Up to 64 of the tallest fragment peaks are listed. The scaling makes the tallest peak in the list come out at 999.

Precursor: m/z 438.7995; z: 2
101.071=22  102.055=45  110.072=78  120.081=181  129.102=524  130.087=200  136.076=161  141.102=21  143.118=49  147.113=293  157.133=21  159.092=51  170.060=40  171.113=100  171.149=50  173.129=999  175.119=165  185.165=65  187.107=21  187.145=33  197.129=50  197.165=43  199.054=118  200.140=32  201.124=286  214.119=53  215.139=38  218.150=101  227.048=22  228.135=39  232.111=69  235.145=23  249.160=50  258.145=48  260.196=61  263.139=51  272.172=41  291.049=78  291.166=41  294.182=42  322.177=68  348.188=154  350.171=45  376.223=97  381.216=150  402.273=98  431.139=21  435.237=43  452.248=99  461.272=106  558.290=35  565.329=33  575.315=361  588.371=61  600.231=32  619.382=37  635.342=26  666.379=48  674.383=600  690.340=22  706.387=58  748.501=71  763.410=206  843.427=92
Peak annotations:
y1 +K 147.113
y2 +I 260.196
y6 748.501
y1-H2O 129.102
y1-NH3 130.087
immonium Y 136.076
First choice: KLYVLIK
Certainty: 85%
Alternatives: -
Mods: none | Theoretical neutral mass: 875.5844 Da | Matched intensity: 19% | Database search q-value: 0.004 | Species: Trypanosoma brucei | Measured neutral mass: 875.584 Da | Residues the ladder does not order: L2-L5

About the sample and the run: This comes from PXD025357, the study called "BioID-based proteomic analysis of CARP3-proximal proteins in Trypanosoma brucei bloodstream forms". Sample from Trypanosoma brucei. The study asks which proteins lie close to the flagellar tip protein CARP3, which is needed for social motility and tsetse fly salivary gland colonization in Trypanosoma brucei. Sample details: material: cells; time: bloodstream form. The digest was prepared with trypsin. The peptides were measured on Q Exactive. Processing: isotope clusters collapsed and converted to charge 1; other peaks left as measured.